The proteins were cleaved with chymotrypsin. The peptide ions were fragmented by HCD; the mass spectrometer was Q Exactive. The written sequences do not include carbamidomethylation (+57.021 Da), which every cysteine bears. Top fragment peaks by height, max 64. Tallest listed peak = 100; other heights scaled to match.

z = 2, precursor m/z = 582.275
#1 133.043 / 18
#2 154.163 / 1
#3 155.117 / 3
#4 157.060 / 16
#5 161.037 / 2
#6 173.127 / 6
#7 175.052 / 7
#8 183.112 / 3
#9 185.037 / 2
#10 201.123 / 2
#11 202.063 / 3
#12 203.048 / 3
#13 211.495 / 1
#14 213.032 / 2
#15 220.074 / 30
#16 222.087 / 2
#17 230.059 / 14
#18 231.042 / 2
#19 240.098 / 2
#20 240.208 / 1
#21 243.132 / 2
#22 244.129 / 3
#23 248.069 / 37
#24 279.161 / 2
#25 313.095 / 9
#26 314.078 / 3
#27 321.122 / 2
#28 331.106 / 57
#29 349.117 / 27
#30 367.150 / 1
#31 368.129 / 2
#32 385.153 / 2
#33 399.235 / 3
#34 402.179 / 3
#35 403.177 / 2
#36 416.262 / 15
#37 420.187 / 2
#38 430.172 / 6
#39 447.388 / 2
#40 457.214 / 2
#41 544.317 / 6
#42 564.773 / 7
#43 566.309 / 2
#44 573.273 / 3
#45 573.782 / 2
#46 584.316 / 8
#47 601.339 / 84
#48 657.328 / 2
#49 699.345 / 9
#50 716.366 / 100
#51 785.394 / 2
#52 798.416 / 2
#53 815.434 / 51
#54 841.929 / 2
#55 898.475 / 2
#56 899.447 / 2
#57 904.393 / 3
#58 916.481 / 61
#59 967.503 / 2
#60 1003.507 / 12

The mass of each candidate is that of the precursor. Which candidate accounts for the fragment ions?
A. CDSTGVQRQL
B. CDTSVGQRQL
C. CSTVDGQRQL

C, sequence CSTVDGQRQL. The matched b and y ions number 4 for A, 5 for B and 10 for C.

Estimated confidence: 99%
Peaks accounted for: [(716.366, "y6"), (601.339, "y5"), (916.481, "y8"), (331.106, "b3-H2O"), (815.434, "y7"), (248.069, "b2"), (220.074, "a2"), (349.117, "b3"), (133.043, "a1"), (416.262, "y3"), (230.059, "b2-H2O"), (1003.507, "y9"), (699.345, "y6-NH3"), (584.316, "y5-NH3"), (173.127, "int(TV-CO)"), (544.317, "y4"), (430.172, "b4-H2O"), (183.112, "int(TV-H2O)"), (573.273, "prec-H2O(2+)"), (399.235, "y3-NH3"), (904.393, "b8"), (201.123, "int(TV)"), (899.447, "y8-NH3"), (457.214, "int(DGQR)"), (243.132, "y2-NH3"), (403.177, "int(STVD)"), (321.122, "a3"), (898.475, "y8-H2O")]